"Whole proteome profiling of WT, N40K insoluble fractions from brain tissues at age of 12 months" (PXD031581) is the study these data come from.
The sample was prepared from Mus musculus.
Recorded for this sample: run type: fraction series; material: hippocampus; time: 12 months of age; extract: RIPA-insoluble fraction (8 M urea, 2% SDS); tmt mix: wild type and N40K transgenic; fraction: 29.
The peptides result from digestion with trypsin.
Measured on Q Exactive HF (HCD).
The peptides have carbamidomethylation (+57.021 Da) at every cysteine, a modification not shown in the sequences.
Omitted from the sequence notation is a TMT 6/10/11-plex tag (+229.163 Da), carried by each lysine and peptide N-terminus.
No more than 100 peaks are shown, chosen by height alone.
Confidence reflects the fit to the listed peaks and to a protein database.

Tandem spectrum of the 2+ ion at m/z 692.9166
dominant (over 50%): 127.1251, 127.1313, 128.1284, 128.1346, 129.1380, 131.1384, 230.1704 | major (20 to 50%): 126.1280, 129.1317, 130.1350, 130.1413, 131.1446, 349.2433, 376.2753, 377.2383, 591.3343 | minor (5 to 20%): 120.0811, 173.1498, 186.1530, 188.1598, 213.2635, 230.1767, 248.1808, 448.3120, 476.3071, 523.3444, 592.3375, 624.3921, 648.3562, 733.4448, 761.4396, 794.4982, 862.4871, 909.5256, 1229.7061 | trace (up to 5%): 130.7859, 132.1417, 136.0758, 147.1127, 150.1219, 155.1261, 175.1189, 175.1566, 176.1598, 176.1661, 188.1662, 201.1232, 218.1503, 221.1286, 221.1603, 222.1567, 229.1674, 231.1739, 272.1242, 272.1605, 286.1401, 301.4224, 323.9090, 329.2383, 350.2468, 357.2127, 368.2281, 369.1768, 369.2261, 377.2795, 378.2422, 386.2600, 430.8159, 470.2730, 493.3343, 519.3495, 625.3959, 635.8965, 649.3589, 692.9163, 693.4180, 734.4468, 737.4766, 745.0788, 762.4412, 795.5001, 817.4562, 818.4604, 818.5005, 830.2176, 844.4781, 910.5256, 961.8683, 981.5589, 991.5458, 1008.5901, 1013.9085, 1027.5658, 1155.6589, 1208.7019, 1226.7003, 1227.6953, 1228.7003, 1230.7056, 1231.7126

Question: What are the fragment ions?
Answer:
y1+ 376.2753
y2+ 523.3444
y3+ 624.3921
y4+ 737.4766
y5+ 794.4982
y6+ 909.5256
y7+ 1008.5901
b1+ 377.2383
b2+ 476.3071
b3+ 591.3343
b4+ 648.3562
b5+ 761.4396
b6+ 862.4871
b6-H2O+ 844.4781
b7-H2O+ 991.5458
a1+ 349.2433
a2+ 448.3120
a5+ 733.4448
parent++ 692.9163
internal VDG 272.1242
internal GLT 272.1605
internal DGL 286.1401
immonium F 120.0811
cleaved tag 230.1704
reporter 126.1280
reporter 127.1251
reporter 127.1313
reporter 128.1284
reporter 128.1346
reporter 129.1317
reporter 129.1380
reporter 130.1350
reporter 130.1413
reporter 131.1384
reporter 131.1446
reporter M+1 132.1417
cleaved tag M+1 231.1739
a1+ M+1 350.2468
y1+ M+1 377.2795
b1+ M+1 378.2422
b3+ M+1 592.3375
y3+ M+1 625.3959
b4+ M+1 649.3589
parent++ M+1 693.4180
a5+ M+1 734.4468
b5+ M+1 762.4412
y5+ M+1 795.5001
y6+ M+1 910.5256

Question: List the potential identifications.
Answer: {"FVDGLTFK": 0.99}

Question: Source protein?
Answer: Putative helicase MOV-10 (Mov10, P23249), residues 438 to 445.

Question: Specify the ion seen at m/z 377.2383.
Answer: At m/z 377.2383 the ion is b1+, which denotes the first residue (F), charge 1+.

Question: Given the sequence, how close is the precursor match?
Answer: By calculation the m/z is 692.9157, which means an error of +1.3 ppm.